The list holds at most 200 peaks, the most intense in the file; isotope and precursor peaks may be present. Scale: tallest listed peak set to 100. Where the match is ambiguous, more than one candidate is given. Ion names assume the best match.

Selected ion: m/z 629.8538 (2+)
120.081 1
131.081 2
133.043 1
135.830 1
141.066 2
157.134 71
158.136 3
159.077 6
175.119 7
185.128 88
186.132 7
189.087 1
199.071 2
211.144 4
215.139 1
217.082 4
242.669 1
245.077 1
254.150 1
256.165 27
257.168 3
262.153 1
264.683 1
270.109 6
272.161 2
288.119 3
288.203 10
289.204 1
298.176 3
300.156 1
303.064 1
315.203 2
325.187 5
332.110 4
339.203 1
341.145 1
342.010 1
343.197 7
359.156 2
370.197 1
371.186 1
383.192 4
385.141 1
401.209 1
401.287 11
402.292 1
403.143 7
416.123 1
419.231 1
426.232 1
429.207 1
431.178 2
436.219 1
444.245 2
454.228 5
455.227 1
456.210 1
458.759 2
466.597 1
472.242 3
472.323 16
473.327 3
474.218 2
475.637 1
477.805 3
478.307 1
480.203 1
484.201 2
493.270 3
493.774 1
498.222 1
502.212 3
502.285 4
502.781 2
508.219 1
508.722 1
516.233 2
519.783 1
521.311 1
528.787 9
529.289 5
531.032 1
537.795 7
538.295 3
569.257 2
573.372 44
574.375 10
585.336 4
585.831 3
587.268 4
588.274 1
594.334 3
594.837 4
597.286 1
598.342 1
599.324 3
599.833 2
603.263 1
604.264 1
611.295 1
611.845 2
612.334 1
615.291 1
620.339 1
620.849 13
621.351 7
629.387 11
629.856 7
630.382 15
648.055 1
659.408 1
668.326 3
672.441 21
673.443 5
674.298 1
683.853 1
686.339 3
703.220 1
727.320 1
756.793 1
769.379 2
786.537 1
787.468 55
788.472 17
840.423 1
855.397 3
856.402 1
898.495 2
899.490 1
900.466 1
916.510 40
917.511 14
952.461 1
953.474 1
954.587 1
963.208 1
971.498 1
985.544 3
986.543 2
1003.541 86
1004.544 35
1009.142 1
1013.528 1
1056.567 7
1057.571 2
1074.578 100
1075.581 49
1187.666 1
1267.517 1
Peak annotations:
175.119: y1 +R
288.203: y2 +L
401.287: y3 +L
472.323: y4 +A
573.372: y5 +T
672.441: y6 +V
787.468: y7 +D
916.510: y8 +E
458.759: y8^2
1003.541: y9 +S
1074.578: y10 +A
537.795: y10^2
1187.666: y11 +L
594.334: y11^2
185.128: b2 +AL
256.165: b3 +A
343.197: b4 +S
472.242: b5 +E
587.268: b6 +D
686.339: b7 +V
971.498: b10 +TAL
898.495: y8-H2O
493.270: y9-H2O^2
1056.567: y10-H2O
528.787: y10-H2O^2
585.336: y11-H2O^2
325.187: b4-H2O
454.228: b5-H2O
569.257: b6-H2O
668.326: b7-H2O
769.379: b8-H2O
157.134: a2
315.203: a4
444.245: a5
620.849: precursor-H2O^2
629.856: precursor^2
131.081: int AS-CO
141.066: int AS-H2O
159.077: int AS
189.087: int SE-CO
199.071: int SE-H2O
217.082: int SE
245.077: int ED
254.150: int LAS-H2O
270.109: int ASE-H2O
272.161: int LAS
288.119: int ASE
332.110: int SED
403.143: int ASED
431.178: int SEDV
158.136: a2 isotope
186.132: b2 isotope
257.168: b3 isotope
289.204: y2 isotope
402.292: y3 isotope
455.227: b5-H2O isotope
473.327: y4 isotope
493.774: y9-H2O^2 isotope
529.289: y10-H2O^2 isotope
538.295: y10^2 isotope
574.375: y5 isotope
588.274: b6 isotope
594.837: y11^2 isotope
621.351: precursor-H2O^2 isotope
673.443: y6 isotope
788.472: y7 isotope
917.511: y8 isotope
1004.544: y9 isotope
1057.571: y10-H2O isotope
1075.581: y10 isotope
Plausible peptides:
- ALASEDVTALLR (99%)
Elemental formula: C54H95N15O19
Precursor error: +0.1 ppm
Share of listed intensity explained: 87%
Bond coverage: 11 of 11
Stretches of unproven order: none

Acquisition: Recorded for this sample: run type: standard. Fragmentation was carried out by HCD. Sample: chemically synthesised peptides.